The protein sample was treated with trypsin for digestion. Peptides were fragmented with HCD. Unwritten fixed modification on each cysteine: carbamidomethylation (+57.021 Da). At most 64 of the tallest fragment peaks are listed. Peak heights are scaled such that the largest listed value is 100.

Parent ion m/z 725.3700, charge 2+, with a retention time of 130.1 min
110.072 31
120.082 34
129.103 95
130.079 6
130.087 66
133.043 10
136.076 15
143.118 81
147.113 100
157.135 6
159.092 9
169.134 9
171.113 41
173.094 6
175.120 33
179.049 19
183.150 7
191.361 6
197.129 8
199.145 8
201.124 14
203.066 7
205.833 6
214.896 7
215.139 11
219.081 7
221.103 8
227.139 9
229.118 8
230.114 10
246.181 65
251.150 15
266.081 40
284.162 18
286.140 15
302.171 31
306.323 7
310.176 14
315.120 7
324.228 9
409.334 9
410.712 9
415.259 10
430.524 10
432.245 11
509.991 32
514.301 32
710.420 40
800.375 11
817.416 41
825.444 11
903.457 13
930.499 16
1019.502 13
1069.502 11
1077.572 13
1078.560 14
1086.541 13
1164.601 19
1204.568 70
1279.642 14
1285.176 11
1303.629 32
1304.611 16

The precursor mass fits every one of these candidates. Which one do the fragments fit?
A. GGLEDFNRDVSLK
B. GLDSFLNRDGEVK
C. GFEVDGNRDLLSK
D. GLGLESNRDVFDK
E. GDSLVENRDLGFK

Chosen: B (GLDSFLNRDGEVK).

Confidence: 0.99
Fragment ions: 147.113 -> y1+, 246.181 -> y2+, 432.245 -> y4+, 817.416 -> y7+, 930.499 -> y8+, 1077.572 -> y9+, 1164.601 -> y10+, 1279.642 -> y11+, 171.113 -> b2+, 286.140 -> b3+, 1204.568 -> b11+, 1303.629 -> b12+, 129.103 -> y1-H2O+, 130.087 -> y1-NH3+, 143.118 -> a2+, 201.124 -> int(LD-CO), 203.066 -> int(DS), 229.118 -> int(LD), 120.082 -> imm. F